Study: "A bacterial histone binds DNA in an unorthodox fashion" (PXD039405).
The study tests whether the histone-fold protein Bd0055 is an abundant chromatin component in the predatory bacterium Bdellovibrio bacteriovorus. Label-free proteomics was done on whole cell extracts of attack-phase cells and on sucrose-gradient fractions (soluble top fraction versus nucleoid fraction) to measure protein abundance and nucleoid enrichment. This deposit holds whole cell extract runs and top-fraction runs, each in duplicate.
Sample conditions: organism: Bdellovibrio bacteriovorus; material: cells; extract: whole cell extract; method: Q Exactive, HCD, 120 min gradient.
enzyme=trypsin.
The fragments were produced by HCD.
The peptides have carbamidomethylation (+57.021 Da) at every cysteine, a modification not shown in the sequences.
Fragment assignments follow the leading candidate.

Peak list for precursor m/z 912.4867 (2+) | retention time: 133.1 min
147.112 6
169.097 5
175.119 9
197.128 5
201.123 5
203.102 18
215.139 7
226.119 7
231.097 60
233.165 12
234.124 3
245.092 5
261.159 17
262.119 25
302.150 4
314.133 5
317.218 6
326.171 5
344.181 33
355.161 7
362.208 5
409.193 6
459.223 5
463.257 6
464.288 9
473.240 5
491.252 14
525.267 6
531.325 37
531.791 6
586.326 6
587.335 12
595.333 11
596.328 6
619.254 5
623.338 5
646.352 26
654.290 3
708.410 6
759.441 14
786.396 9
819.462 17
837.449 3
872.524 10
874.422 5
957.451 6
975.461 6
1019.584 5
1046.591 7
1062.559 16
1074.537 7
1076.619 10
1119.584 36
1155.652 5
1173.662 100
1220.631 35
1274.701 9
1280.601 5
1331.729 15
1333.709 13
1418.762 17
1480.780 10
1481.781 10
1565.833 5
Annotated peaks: {"147.112": "y1", "203.102": "a2", "231.097": "b2", "317.218": "y3", "326.171": "b3-H2O", "344.181": "b3", "355.161": "int. PQE", "362.208": "int. FLT", "463.257": "a4", "464.288": "y4", "473.240": "b4-H2O", "491.252": "b4", "531.791": "y9++", "586.326": "b5-H2O", "595.333": "y5", "708.410": "y6", "837.449": "y7", "1062.559": "y9", "1119.584": "y10", "1220.631": "y11", "1333.709": "y12", "1480.780": "y13", "1481.781": "y13 13C"}
Sequence: TEIFLTGPQEIMFAVK (high, 99%)
Precursor mass error: +2.7 ppm
Cleavages seen: 12 of 15
Measured neutral mass: 1822.959 Da
Stretches of unproven order: T1-E2, P8-Q9, A14-V15